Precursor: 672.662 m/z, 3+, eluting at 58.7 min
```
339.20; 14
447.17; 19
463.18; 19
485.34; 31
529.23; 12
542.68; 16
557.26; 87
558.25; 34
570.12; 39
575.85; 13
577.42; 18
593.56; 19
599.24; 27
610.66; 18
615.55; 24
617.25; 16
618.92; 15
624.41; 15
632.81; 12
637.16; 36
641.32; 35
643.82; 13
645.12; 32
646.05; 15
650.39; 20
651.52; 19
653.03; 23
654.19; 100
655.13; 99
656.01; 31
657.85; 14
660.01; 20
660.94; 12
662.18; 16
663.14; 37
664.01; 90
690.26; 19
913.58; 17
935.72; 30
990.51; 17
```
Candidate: DM(diox)ALNIGNEIDAQNPQIK, probability 0.35; else anything else, probability 0.65
Observed mass: 2014.964 Da
Fragment assignments: 664.01 y12++, 645.12 b12++, 485.34 y4, 935.72 b17++, 599.24 y5, 690.26 b6, 463.18 b4, 577.42 b5, 990.51 b9, 913.58 y8

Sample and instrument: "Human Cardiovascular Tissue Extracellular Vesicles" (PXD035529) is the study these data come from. The sample: organism: Homo sapiens; material: aortic valve tissue extracellular vesicles. Protease: trypsin. Run on Orbitrap Fusion Lumos, fragmented with CID. Fragments were measured at unit resolution, so match them within 0.5 m/z.